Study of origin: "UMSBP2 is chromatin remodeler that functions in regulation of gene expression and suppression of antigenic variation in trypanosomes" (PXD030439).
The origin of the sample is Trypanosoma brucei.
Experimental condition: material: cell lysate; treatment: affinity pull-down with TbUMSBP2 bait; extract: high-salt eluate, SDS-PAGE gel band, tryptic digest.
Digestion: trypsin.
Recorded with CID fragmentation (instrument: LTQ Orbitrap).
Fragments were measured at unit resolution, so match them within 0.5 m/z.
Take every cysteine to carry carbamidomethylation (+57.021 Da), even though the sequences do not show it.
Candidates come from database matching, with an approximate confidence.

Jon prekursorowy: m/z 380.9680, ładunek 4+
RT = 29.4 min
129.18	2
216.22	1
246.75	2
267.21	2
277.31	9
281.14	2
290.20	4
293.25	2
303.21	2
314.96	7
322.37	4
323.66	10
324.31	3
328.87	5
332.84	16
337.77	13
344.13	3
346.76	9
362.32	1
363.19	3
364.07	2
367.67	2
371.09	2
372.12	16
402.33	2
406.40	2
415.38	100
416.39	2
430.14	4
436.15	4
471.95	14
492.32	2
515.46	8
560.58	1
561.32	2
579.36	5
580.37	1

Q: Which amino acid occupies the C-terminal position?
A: Residue: arginine (R).

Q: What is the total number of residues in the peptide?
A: A total of 13 residues.

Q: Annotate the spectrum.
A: y7²⁺ = 415.38, y8²⁺ = 471.95, b6-H2O²⁺ = 337.77, b6²⁺ = 346.76, y7³⁺ = 277.31, y4 or y9²⁺ = 515.46, b5 = 579.36, b5²⁺ = 290.20, y5²⁺ = 322.37, b3 = 363.19, b4 = 492.32, b5+i = 580.37

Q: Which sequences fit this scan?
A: SKFESLADKLVQR 99%

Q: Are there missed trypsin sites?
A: 2, C-terminal to K2 and K9.

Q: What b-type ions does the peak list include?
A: b3, b4, b5 and b6.

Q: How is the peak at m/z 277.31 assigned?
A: The ion at m/z 277.31 is y7³⁺, corresponding to the last 7 residues (ADKLVQR), charge 3+.

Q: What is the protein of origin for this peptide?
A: Heat shock 70 kDa protein, mitochondrial, putative (Tb06.4F7.750, Q585X3), residues 323 to 335.